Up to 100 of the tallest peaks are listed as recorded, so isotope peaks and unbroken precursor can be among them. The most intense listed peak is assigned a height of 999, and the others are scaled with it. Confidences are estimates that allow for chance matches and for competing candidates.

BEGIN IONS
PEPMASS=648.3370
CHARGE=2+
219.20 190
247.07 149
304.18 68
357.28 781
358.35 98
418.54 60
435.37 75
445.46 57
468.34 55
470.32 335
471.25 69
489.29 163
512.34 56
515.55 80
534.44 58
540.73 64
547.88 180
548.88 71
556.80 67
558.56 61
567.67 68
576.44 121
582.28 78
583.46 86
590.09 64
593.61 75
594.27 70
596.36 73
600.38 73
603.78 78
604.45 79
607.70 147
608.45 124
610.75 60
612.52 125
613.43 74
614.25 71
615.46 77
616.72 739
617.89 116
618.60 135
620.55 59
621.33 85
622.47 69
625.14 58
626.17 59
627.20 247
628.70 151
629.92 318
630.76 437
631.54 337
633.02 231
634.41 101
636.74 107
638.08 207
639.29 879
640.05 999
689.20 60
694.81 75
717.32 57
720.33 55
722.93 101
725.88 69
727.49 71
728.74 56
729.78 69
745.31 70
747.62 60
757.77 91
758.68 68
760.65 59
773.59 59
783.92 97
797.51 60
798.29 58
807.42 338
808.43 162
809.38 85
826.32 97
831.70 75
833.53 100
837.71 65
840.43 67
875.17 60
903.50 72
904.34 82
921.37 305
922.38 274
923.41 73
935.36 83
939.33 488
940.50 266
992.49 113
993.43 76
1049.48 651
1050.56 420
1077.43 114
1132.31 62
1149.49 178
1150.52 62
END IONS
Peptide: M[Oxidation]VGGQSSYLPLK 99%
Mods: oxidation on M1 | Molecular formula: C57H94N14O18S | Calculated monoisotopic mass: 1294.6591 Da | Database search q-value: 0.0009 | Measured neutral mass: 1294.659 Da | Residues the ladder does not order: M1-V2, S7-Y8, P10-L11
Marked peaks:
a2: 219.20
b2: 247.07
b3: 304.18
y3: 357.28
y3 isotope: 358.35
y4: 470.32
b5: 489.29
prec-H2O++: 639.29
y6: 720.33
y7: 807.42
y7 isotope: 808.43
b8: 826.32
b9-H2O: 921.37
y8: 935.36
b9: 939.33
b9 isotope: 940.50
y9: 992.49
y9 isotope: 993.43
y10: 1049.48
y10 isotope: 1050.56
b11: 1149.49
b11 isotope: 1150.52

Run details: Organisms in this study: Bathymodiolus thermophilus and Bathymodiolus azoricus. The sample: material: gill tissue. Proteins were digested with trypsin. MS2 resolution: low (0.5 m/z tolerance).